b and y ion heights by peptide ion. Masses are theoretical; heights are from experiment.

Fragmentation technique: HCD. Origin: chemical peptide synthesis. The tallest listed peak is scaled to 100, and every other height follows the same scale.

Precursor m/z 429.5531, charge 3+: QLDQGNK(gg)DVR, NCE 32
175.1190	21	y1
274.1874	100	y2
357.1768	6	b3
373.2012	7	y5^2
389.2143	45	y3
401.7119	7	y6^2
523.2547	7	y8^2
631.3522	17	y4
745.3951	11	y5
802.4166	36	y6
930.4752	2	y7

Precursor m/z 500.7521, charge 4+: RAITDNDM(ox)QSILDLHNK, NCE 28
131.0815	2	y2^2
147.1128	18	y1
199.6110	4	y3^2
228.1455	22	b2
256.1530	71	y4^2
261.1557	35	y2
313.6665	12	y5^2
341.2296	100	b3
370.2085	34	y6^2
393.6907	13	b7^2
398.2146	38	y3
405.5448	9	y10^3
426.7505	12	y7^2
442.2773	41	b4
443.8871	15	y11^3
470.2665	48	y8^2
511.2987	41	y4
534.2958	13	y9^2
557.3042	93	b5
607.8135	28	y10^2
626.3256	81	y5
665.3270	18	y11^2
671.3471	41	b6
722.3484	15	y12^2
739.4097	82	y6
779.8619	3	y13^2
786.3741	44	b7
852.4938	15	y7
933.4095	8	b8
939.5258	24	y8
1067.5844	3	y9

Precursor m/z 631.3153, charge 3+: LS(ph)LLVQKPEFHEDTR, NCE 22
276.1666	100	y2
281.0897	6	b2
329.1512	6	y5^2
394.1738	3	b3
402.6854	23	y6^2
507.2578	5	b4
515.7331	20	y8^2
520.2361	5	y4
579.7805	19	y9^2
643.8098	43	y10^2
693.3441	75	y11^2
749.8860	39	y12^2
804.3635	4	y6
806.4281	13	y13^2
808.8896	53	b13^2
889.9273	7	y14^2
1030.4589	4	y8

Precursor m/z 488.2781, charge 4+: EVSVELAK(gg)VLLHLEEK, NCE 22
147.1128	1	y1
229.1183	8	b2
276.1554	3	y2
316.1503	6	b3
328.1741	2	y5^2
384.7162	7	y6^2
408.2433	34	y9^3
431.9224	41	y10^3
441.2582	12	y7^2
469.6170	37	y11^3
490.7924	28	y8^2
512.6312	49	y12^3
518.2820	1	y4
544.2613	2	b5
545.6541	25	y13^3
574.6647	100	y14^3
607.6875	1	y15^3
611.8613	10	y9^2
647.3799	18	y10^2
648.3821	3	b11^2
655.3409	3	y5
703.9219	19	y11^2
768.4432	56	y12^2
817.9774	1	y13^2

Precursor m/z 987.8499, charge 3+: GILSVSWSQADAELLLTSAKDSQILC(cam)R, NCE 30
171.1128	56	b2
175.1190	39	y1
284.1969	50	b3
335.1496	6	y2
371.2289	33	b4
448.2337	17	y3
470.2973	6	b5
557.3293	6	b6
561.3177	6	y4
776.4083	44	y6
891.4353	33	y7
909.4931	28	y16^2
967.0066	22	y17^2
1002.5251	39	y18^2
1019.5302	22	y8
1066.5544	33	y19^2
1090.5674	33	y9
1093.5706	11	b21^2
1110.0704	100	y20^2
1177.5994	50	y10
1203.1101	44	y21^2
1246.6261	94	y22^2
1278.6471	72	y11
1296.1603	11	y23^2
1391.7311	56	y12
1504.8152	22	y13

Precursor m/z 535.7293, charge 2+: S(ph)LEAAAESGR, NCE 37
175.1190	22	y1
232.1404	6	y2
281.0897	6	b2
319.1725	25	y3
410.1323	11	b3
448.2150	20	y4
519.2521	44	y5
590.2892	60	y6
661.3264	100	y7
790.3690	34	y8

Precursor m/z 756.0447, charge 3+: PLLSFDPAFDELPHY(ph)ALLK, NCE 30
147.1128	18	y1
211.1441	92	b2
260.1969	10	y2
324.2282	22	b3
373.2809	4	y3
411.2602	4	b4
412.7069	3	y6^2
444.3181	4	y4
461.2333	30	y7^2
517.7754	3	y8^2
639.8101	4	y10^2
673.3555	23	b6
687.3477	11	y5
713.3444	11	y11^2
748.8629	3	y12^2
797.3893	100	y13^2
824.4066	4	y6
841.4454	5	b8
854.9028	21	y14^2
921.4594	86	y7
928.4370	14	y15^2
971.9529	21	y16^2
1028.4950	17	y17^2
1034.5435	18	y8
1103.5408	4	b10
1163.5861	4	y9
1232.5834	9	b11
1278.6130	20	y10
1425.6814	11	y11
1593.7712	9	y13

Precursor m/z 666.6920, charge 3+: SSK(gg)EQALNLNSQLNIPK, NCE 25
147.1128	6	y1
175.0713	7	b2
244.1656	100	y2
337.6588	1	b5^2
357.2496	13	y3
373.1774	8	b6^2
400.2372	2	y7^2
417.2092	12	b3
429.7194	10	b7^2
457.2587	3	y8^2
471.2926	14	y4
486.7409	16	b8^2
513.8007	5	y9^2
543.2829	21	b9^2
546.2518	10	b4
570.8222	4	y10^2
584.3766	22	y5
600.3044	4	b10^2
627.3643	2	y11^2
643.8204	6	b11^2
674.3104	14	b5
707.8497	4	b12^2
712.4352	17	y6
745.3475	44	b6
764.3917	5	b13^2
799.4672	52	y7
821.4132	9	b14^2
858.4316	31	b7
877.9552	12	b15^2
912.5023	7	y15^2
913.5101	85	y8
972.4745	33	b8
1026.5942	21	y9
1085.5586	10	b9
1140.6372	24	y10
1199.6014	3	b10
1253.7212	2	y11

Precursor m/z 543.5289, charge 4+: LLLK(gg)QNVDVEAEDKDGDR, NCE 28
175.1190	7	y1
227.1754	30	b2
340.2595	4	b3
347.1674	6	y3
353.1617	3	y6^2
453.2016	11	y8^2
462.1943	6	y4
517.7229	20	y9^2
567.2571	30	y10^2
590.2892	7	y5
611.2854	26	y15^3
624.7706	100	y11^2
648.9801	75	y16^3
674.3047	20	y12^2
686.6748	17	y17^3
705.3162	9	y6
710.4559	4	b5
731.3262	14	y13^2
795.3555	18	y14^2
824.4988	5	b6
834.3588	4	y7
905.3959	10	y8
916.4245	6	y15^2
1034.4385	6	y9
1248.5338	2	y11

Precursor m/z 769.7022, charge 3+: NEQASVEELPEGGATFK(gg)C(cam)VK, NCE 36
147.1128	9	y1
244.0928	29	b2
246.1812	3	y2
372.1514	35	b3
406.2119	27	y3
443.1885	21	b4
448.7366	3	y6^2
530.2205	4	b5
629.2889	3	b6
648.3497	41	y4
654.3243	39	y11^2
710.8663	6	y12^2
795.4182	21	y5
887.3741	4	b8
896.4658	30	y6
967.5030	16	y7
1024.5244	17	y8
1081.5459	61	y9
1210.5885	31	y10
1307.6412	100	y11
1420.7253	6	y12

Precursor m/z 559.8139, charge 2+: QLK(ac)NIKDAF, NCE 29
166.0863	100	y1
237.1234	27	y2
242.1499	23	b2
352.1503	8	y3
412.2554	16	b3
439.2425	18	y7^2
441.7558	7	b7^2
477.2744	24	b8^2
480.2453	80	y4
495.7846	9	y8^2
593.3293	30	y5
639.3824	12	b5
707.3723	70	y6
877.4778	69	y7
882.5043	4	b7
953.5414	11	b8
990.5618	4	y8